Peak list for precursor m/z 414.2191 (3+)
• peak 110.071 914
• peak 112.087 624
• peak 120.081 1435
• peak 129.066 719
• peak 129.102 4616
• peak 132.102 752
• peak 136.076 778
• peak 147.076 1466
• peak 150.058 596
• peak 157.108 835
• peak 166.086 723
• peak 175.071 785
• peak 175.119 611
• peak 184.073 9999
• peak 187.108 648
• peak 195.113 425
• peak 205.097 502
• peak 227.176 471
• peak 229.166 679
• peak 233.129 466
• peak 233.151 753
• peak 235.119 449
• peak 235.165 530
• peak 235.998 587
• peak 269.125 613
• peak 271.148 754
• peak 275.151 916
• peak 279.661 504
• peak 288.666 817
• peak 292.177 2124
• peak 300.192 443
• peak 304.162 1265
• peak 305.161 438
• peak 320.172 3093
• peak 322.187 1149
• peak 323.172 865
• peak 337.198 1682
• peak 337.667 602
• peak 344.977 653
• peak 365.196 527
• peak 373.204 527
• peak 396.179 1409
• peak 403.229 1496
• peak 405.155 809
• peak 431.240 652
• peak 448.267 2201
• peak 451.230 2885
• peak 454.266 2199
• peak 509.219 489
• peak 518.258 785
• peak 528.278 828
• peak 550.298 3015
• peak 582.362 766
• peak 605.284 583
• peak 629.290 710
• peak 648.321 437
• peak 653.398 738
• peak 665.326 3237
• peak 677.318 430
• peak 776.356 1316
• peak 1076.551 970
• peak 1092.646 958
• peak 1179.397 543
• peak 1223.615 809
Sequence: RYKQDVERF
Conf.: very strong
Molecular formula: C55H85N17O16
Calculated monoisotopic mass: 1239.6360 Da
Precursor error: -0.4 ppm
Share of listed intensity explained: 34%
Backbone bonds with an ion: 7 of 8
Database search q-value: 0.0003
Protein: Structural maintenance of chromosomes protein 5 (SMC5, Q8IY18)
Residues the ladder does not order: R1-Y2
Identified fragments: Imm-R-NH3 at 112.09 | Imm-F at 120.08 | Imm-Y at 136.08 | y1+ at 166.09 | b4-H2O++ at 279.66 | b4++ at 288.67 | a2+ at 292.18 | y2-NH3+ at 305.16 | b2+ at 320.17 | y2+ at 322.19 | b5-NH3++ at 337.67 | b3-NH3+ at 431.24 | b3+ at 448.27 | y3+ at 451.23 | y4+ at 550.30 | y5+ at 665.33 | y6-NH3+ at 776.36

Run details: This sample is of Homo sapiens origin. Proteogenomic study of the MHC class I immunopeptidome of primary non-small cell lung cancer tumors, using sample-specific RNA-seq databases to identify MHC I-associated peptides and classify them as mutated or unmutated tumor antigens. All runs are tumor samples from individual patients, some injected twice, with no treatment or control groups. Conditions of this sample: material: lung tumor tissue; clinical group: non-small cell lung carcinoma; extract: MHC class I immunoprecipitation (W6/32), eluted peptides. Was there a digestion step? No, the peptides were measured without protease treatment. The mass spectrometer used for acquisition was orbitrap.